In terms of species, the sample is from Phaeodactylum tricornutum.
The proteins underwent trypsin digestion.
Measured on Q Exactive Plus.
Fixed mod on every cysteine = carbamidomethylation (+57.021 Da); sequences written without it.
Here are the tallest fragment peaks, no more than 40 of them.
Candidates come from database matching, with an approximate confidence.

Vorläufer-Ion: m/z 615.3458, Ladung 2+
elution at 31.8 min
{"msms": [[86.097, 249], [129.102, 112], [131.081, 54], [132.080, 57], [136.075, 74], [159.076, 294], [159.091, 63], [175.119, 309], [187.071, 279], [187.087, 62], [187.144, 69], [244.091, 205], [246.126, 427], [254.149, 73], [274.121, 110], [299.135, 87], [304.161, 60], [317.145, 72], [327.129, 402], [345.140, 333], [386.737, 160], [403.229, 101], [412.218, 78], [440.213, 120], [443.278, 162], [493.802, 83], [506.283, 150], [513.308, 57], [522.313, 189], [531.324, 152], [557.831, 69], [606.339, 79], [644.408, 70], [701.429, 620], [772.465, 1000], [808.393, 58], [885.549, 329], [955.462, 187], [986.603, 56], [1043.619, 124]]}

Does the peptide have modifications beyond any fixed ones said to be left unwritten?
No, none.

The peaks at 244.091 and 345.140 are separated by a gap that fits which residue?
The interval measures 101.049 and matches threonine (T), residue mass 101.048.

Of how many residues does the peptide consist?
Residue count: 12.

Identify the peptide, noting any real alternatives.
DAGTIAGLKVER, 0.99

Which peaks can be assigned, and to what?
ion	m/z
imm. L/I	86.097
a2	159.076
y1	175.119
b2	187.071
b3	244.091
y2	304.161
a4	317.145
b4-18	327.129
b4	345.140
y7^2	386.737
y3	403.229
b5-18	440.213
y8^2	443.278
y9^2	493.802
y4-18	513.308
y10^2	522.313
y4	531.324
y11^2	557.831
precursor-18^2	606.339
y5	644.408
y6	701.429
y7	772.465
y8	885.549
y9	986.603
y10	1043.619

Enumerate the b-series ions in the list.
b2, b3 and b4.

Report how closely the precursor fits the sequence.
Expected m/z 615.3461; deviation -0.4 ppm.

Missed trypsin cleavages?
Yes; the enzyme missed 1, after K9.